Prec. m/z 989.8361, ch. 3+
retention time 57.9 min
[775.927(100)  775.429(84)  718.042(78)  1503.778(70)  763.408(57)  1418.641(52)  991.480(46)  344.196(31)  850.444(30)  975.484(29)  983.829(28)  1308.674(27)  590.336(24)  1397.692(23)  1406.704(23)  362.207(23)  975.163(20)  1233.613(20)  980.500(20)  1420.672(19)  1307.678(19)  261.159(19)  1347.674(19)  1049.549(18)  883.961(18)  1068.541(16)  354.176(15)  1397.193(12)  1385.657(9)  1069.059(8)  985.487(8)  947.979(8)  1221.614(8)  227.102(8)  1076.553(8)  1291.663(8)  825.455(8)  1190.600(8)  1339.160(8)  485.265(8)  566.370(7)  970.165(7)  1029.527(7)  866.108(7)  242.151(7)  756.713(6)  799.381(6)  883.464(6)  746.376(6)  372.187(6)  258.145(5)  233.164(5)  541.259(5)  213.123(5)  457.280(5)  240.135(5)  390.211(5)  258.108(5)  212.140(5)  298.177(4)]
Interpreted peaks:
763.408 → y7
590.336 → y10²⁺
775.429 → y13²⁺
883.464 → y15²⁺
947.979 → y16²⁺
1076.553 → y18²⁺
866.108 → y22³⁺
258.145 → b2
372.187 → b3
485.265 → b4
1418.641 → b12
1397.193 → b24²⁺
746.376 → y7-NH3
1049.549 → y9-NH3
1291.663 → y11-NH3
1233.613 → y21-NH3²⁺
1397.692 → y24-NH3²⁺
240.135 → b2-H2O
354.176 → b3-H2O
344.196 → a3
983.829 → prec-H2O³⁺
775.927 → y13²⁺+i
Peptide matches:
* [+57.0215]-VTNLSEDTRETDLQELFRPFGSISR	0.35
* something unlisted	0.65
Measured neutral mass: 2966.486 Da

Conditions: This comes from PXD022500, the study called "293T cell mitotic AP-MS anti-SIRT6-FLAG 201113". The material is from Homo sapiens. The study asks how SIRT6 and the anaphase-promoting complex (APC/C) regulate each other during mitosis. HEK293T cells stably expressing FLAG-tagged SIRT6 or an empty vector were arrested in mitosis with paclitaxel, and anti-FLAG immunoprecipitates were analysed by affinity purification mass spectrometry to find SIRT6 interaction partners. Sample conditions: strain: HEK293T; material: cells; treatment: paclitaxel (mitotic arrest); time: mitosis; medium: DMEM with 10% fetal bovine serum; extract: anti-FLAG immunoprecipitation, in-gel digest. Digestion: trypsin. Spectra were recorded on Q Exactive HF using HCD fragmentation.